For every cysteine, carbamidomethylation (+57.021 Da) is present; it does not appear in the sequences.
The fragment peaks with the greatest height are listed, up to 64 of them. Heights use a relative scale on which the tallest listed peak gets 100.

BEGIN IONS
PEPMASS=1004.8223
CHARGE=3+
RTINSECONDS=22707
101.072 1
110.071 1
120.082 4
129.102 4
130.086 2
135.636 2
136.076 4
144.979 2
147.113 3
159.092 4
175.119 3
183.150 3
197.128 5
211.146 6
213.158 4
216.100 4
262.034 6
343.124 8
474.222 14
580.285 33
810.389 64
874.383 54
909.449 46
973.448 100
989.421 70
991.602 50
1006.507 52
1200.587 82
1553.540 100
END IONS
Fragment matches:
- 973.448: y7+
- 1200.587: y9+
- 810.389: y6-CH4SO+
- 874.383: y6+
- 580.285: y4+
- 474.222: b5+
- 343.124: b4-H2O+
- 159.092: W immonium
- 120.082: F immonium
- 136.076: Y immonium
- 213.158: internal LV
- 175.119: y1+
- 101.072: Q immonium
Candidates, best first:
  DASSLVNADDPSVLEIWNLVFM(ox)QYNR	0.60
  other	0.40

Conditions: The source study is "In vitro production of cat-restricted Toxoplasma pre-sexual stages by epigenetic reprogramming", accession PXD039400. The study's record names Homo sapiens and Toxoplasma gondii RH. Recorded for this sample: strain: RH AP2XII-1 mAID / AP2XI-2 mAID; material: infected human foreskin fibroblast cells; genotype: AP2XII-1 and AP2XI-2 conditional double knockdown (auxin-inducible degron); treatment: indole-3-acetic acid (AP2 depletion); time: 48 h; medium: DMEM with 10% fetal bovine serum. Protein digestion was performed with trypsin. Measurements were performed with Q Exactive HF as the instrument.